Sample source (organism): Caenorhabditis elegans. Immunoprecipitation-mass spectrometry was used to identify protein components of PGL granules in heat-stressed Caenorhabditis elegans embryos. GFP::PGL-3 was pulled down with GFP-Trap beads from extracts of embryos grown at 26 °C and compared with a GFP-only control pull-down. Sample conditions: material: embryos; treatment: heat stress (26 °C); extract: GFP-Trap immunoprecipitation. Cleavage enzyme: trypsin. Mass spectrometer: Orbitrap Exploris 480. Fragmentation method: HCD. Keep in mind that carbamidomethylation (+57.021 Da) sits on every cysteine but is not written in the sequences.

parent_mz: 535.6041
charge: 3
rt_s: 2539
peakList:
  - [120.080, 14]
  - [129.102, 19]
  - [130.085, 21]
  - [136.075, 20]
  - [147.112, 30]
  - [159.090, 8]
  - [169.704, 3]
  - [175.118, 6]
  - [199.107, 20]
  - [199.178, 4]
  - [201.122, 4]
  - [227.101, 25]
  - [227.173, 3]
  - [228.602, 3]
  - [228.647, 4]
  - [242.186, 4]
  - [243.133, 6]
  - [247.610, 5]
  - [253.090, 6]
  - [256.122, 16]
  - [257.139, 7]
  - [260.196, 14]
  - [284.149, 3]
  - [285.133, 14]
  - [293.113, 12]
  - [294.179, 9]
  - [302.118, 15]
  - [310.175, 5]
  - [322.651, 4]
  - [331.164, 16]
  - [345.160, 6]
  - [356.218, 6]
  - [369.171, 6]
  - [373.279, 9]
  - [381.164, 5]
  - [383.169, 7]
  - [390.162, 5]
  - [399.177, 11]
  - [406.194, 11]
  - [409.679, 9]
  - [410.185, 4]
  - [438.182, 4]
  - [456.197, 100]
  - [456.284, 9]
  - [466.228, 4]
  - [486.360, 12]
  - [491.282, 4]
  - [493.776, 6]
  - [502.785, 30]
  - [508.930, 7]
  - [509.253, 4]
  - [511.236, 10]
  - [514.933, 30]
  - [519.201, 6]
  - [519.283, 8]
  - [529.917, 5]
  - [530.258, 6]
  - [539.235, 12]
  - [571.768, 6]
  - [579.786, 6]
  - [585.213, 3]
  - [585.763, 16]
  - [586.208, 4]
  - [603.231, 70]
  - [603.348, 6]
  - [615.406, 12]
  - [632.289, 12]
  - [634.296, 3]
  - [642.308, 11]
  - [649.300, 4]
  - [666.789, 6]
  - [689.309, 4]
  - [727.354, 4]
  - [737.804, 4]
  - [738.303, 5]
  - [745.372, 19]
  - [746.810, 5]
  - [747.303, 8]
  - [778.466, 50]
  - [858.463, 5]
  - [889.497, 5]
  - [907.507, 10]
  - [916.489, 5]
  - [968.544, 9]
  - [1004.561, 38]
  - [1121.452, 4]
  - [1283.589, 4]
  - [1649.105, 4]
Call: HDLWHELINHYK
Assignment confidence: 90%
Alternative assignments: none in contention
Chemical formula: C75H105N21O19
Precursor error: +0.6 ppm
Intensity explained: 14%
Source protein: Regulator of nonsense transcripts 1 (smg-2, O76512)
Position in protein: 856-867
Residues the ladder does not order: H1-D2, L3-H5, I8-N9
Fragment ions:
* 147.112 = y(1)
* 130.085 = y(1)-NH3
* 136.075 = imm. Y
* 129.102 = y(1)-H2O
* 409.679 = b(6)++
* 159.090 = imm. W
* 579.786 = b(9)++
* 253.090 = b(2)
* 345.160 = b(5)++
* 310.175 = y(2)
* 916.489 = y(7)
* 466.228 = b(7)++
* 689.309 = b(5)